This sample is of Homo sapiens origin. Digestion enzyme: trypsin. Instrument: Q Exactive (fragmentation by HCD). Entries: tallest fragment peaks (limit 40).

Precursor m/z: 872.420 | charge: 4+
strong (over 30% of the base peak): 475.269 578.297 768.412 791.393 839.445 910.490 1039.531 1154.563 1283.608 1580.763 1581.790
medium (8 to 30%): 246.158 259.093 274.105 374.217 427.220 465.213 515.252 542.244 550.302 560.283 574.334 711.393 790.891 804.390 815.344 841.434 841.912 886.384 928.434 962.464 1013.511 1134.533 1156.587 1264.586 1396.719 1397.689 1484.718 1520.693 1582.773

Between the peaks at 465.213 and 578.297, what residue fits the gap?
The observed gap, 113.084, agrees with the residue mass of leucine or isoleucine (L/I), 113.084.

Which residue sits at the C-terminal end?
R = arginine.

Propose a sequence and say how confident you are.
PHTEIPEGTTAEEAGIGDTPSLEDEAAGHVTQAR (confident)

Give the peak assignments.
[(246.158, "y2+ +AR"), (374.217, "y3+ +Q"), (475.269, "y4+ +T"), (574.334, "y5+ +V"), (711.393, "y6+ +H"), (768.412, "y7+ +G"), (839.445, "y8+ +A"), (910.490, "y9+ +A"), (1039.531, "y10+ +E"), (1154.563, "y11+ +D"), (1283.608, "y12+ +E"), (1580.763, "y15+ +PSL"), (790.891, "y15++"), (465.213, "b4+"), (578.297, "b5+ +I"), (804.390, "b7+ +PE"), (962.464, "b9+ +GT"), (1134.533, "b11+ +TA"), (1520.693, "b15+"), (560.283, "b5-H2O+"), (550.302, "a5+"), (259.093, "internal EE"), (274.105, "internal GDT"), (427.220, "internal PSLE")]

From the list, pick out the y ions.
y2, y3, y4, y5, y6, y7, y8, y9, y10, y11, y12 and y15.

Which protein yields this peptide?
Isoform Tau-C of Microtubule-associated protein tau (MAPT, P10636-5), residues 93 to 126.

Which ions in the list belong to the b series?
b4, b5, b7, b9, b11 and b15.

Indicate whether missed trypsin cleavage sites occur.
No.